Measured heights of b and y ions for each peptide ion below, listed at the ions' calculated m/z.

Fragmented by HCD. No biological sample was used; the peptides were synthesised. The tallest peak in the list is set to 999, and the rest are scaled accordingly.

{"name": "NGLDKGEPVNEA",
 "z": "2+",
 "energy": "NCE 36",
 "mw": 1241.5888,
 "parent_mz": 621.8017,
 "peak_list": [[172.072, 500, "b2"], [219.098, 90, "y2"], [285.156, 360, "b3"], [333.140, 200, "y3"], [400.183, 150, "b4"], [406.201, 170, "b8^2+"], [528.278, 70, "b5"], [529.262, 210, "y5"], [585.299, 160, "b6"], [714.342, 999, "b7"], [811.394, 120, "b8"], [910.463, 430, "b9"], [958.448, 70, "y9"], [1024.506, 130, "b10"]]}

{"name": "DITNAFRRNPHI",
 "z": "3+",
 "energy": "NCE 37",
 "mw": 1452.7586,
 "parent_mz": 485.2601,
 "peak_list": [[132.102, 40, "y1"], [229.118, 60, "b2"], [269.161, 60, "y2"], [366.214, 70, "y3"], [470.267, 10, "y7^2+"], [480.257, 10, "y4"], [505.786, 50, "y8^2+"], [544.783, 10, "b9^2+"], [562.807, 170, "y9^2+"], [593.310, 20, "b10^2+"], [613.331, 999, "y10^2+"], [636.358, 10, "y5"], [661.839, 20, "b11^2+"], [669.873, 20, "y11^2+"]]}

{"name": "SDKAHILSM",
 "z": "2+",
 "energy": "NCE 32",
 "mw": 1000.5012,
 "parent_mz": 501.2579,
 "peak_list": [[150.058, 649, "y1"], [203.066, 100, "b2"], [237.090, 999, "y2"], [270.132, 140, "b5^2+"], [326.674, 210, "b6^2+"], [331.161, 30, "b3"], [350.174, 70, "y3"], [383.216, 120, "b7^2+"], [400.228, 40, "y7^2+"], [402.198, 80, "b4"], [426.732, 120, "b8^2+"], [457.742, 20, "y8^2+"], [463.258, 10, "y4"], [539.257, 969, "b5"], [600.317, 30, "y5"], [652.341, 679, "b6"], [671.354, 40, "y6"], [765.425, 260, "b7"], [799.449, 60, "y7"], [852.457, 50, "b8"], [914.476, 10, "y8"]]}

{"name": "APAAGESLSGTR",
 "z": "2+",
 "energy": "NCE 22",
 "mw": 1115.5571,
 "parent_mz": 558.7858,
 "peak_list": [[169.097, 230, "b2"], [240.134, 230, "b3"], [311.171, 307, "b4"], [420.220, 77, "y4"], [474.741, 77, "y10^2+"], [497.235, 77, "b6"], [523.267, 999, "y11^2+"], [620.336, 230, "y6"], [749.379, 77, "y7"], [806.400, 461, "y8"], [877.437, 307, "y9"], [948.474, 307, "y10"]]}

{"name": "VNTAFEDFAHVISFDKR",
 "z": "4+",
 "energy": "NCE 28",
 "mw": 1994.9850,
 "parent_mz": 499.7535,
 "peak_list": [[175.119, 110, "y1"], [214.119, 330, "b2"], [303.214, 260, "y2"], [315.166, 70, "b3"], [326.674, 10, "y5^2+"], [334.522, 60, "y8^3+"], [358.201, 20, "y9^3+"], [383.216, 10, "y6^2+"], [407.224, 90, "y10^3+"], [418.241, 70, "y3"], [432.751, 40, "y7^2+"], [445.567, 60, "y11^3+"], [488.581, 10, "y12^3+"], [501.280, 200, "y8^2+"], [536.799, 160, "y9^2+"], [537.604, 330, "y13^3+"], [561.283, 50, "y14^3+"], [565.309, 80, "y4"], [594.965, 30, "y15^3+"], [610.333, 280, "y10^2+"], [652.341, 270, "y5"], [667.846, 579, "y11^2+"], [732.367, 699, "y12^2+"], [765.425, 310, "y6"], [805.902, 999, "y13^2+"], [841.420, 330, "y14^2+"], [864.494, 150, "y7"], [1001.553, 60, "y8"], [1072.590, 20, "y9"]]}

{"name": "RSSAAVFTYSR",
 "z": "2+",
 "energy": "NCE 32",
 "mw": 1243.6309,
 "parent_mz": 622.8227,
 "peak_list": [[175.119, 999, "y1"], [262.151, 130, "y2"], [331.172, 90, "b3"], [402.210, 100, "b4"], [473.247, 130, "b5"], [572.315, 519, "b6"], [673.330, 220, "y5"], [719.383, 509, "b7"], [772.399, 210, "y6"], [820.431, 470, "b8"], [843.436, 220, "y7"], [914.473, 130, "y8"], [983.495, 390, "b9"], [1001.505, 420, "y9"], [1070.526, 420, "b10"], [1088.537, 759, "y10"]]}

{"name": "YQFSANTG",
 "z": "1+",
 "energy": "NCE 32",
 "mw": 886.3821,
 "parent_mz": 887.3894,
 "peak_list": [[177.087, 30, "y2"], [291.130, 40, "y3"], [292.129, 999, "b2"], [439.198, 160, "b3"], [449.199, 20, "y5"], [526.230, 50, "b4"], [596.267, 30, "y6"], [597.267, 30, "b5"], [711.310, 20, "b6"]]}

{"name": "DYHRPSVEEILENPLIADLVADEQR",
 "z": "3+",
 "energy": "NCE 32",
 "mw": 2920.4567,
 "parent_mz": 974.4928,
 "peak_list": [[175.119, 80, "y1"], [303.178, 180, "y2"], [416.156, 100, "b3"], [432.220, 230, "y3"], [492.730, 80, "b8^2+"], [547.247, 170, "y4"], [557.252, 999, "b9^2+"], [572.258, 180, "b4"], [613.794, 699, "b10^2+"], [618.284, 400, "y5"], [670.336, 390, "b11^2+"], [717.353, 360, "y6"], [734.857, 430, "b12^2+"], [791.878, 599, "b13^2+"], [830.437, 370, "y7"], [840.405, 310, "b14^2+"], [855.411, 50, "b7"], [896.947, 170, "b15^2+"], [945.464, 490, "y8"], [953.489, 60, "b16^2+"], [984.453, 90, "b8"], [989.007, 30, "b17^2+"], [1016.501, 969, "y9"], [1046.521, 70, "b18^2+"], [1103.063, 20, "b19^2+"], [1113.496, 350, "b9"], [1129.585, 569, "y10"], [1226.580, 270, "b10"], [1242.669, 120, "y11"], [1253.661, 70, "y22^2+"], [1339.722, 549, "y12"], [1453.765, 130, "y13"], [1468.707, 180, "b12"], [1582.750, 260, "b13"]]}

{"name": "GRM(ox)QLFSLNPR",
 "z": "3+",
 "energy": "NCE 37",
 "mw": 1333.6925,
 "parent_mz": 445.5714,
 "peak_list": [[175.119, 170, "y1"], [181.086, 20, "b3^2+"], [214.130, 80, "b2"], [245.116, 40, "b4^2+"], [272.172, 350, "y2"], [301.658, 20, "b5^2+"], [361.165, 130, "b3"], [386.215, 270, "y3"], [489.224, 500, "b4"], [499.299, 300, "y4"], [586.331, 999, "y5"], [602.308, 170, "b5"], [733.399, 430, "y6"], [749.376, 20, "b6"], [846.483, 10, "y7"]]}

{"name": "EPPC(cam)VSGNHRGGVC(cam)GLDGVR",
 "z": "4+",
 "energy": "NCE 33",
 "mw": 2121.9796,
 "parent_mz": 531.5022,
 "peak_list": [[175.119, 310, "y1"], [227.103, 40, "b2"], [280.164, 20, "y5^2+"], [331.209, 979, "y3"], [388.690, 30, "y7^2+"], [416.856, 70, "b12^3+"], [446.236, 999, "y4"], [485.241, 40, "y14^3+"], [514.251, 300, "y15^3+"], [547.274, 190, "y16^3+"], [559.320, 130, "y5"], [573.296, 40, "y11^2+"], [600.618, 120, "y17^3+"], [616.341, 320, "y6"], [632.969, 849, "y18^3+"], [641.825, 120, "y12^2+"], [665.320, 190, "y19^3+"], [670.286, 160, "b6"], [698.847, 80, "y13^2+"], [727.357, 260, "y14^2+"], [770.874, 829, "y15^2+"], [776.372, 140, "y7"], [820.408, 729, "y16^2+"], [900.423, 529, "y17^2+"], [989.483, 70, "y10"]]}

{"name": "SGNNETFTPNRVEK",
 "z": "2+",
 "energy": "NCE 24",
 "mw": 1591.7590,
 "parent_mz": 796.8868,
 "peak_list": [[147.113, 200, "y1"], [259.104, 40, "b3"], [276.155, 150, "y2"], [373.147, 70, "b4"], [375.224, 70, "y3"], [502.189, 300, "b5"], [531.325, 50, "y4"], [603.237, 140, "b6"], [609.779, 40, "b11^2+"], [645.368, 30, "y5"], [659.313, 60, "b12^2+"], [667.839, 180, "y11^2+"], [723.834, 200, "b13^2+"], [724.860, 260, "y12^2+"], [742.421, 999, "y6"], [750.305, 110, "b7"], [753.371, 120, "y13^2+"], [843.468, 569, "y7"], [851.353, 150, "b8"], [990.537, 390, "y8"], [1091.584, 539, "y9"], [1218.550, 50, "b11"], [1220.627, 140, "y10"], [1317.618, 140, "b12"], [1446.661, 220, "b13"]]}

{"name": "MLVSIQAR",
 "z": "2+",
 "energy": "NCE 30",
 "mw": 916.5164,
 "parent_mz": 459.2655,
 "peak_list": [[175.119, 50, "y1"], [245.132, 350, "b2"], [246.156, 10, "y2"], [337.203, 10, "y6^2+"], [344.200, 30, "b3"], [374.215, 60, "y3"], [487.299, 100, "y4"], [574.331, 679, "y5"], [673.399, 999, "y6"], [786.483, 180, "y7"]]}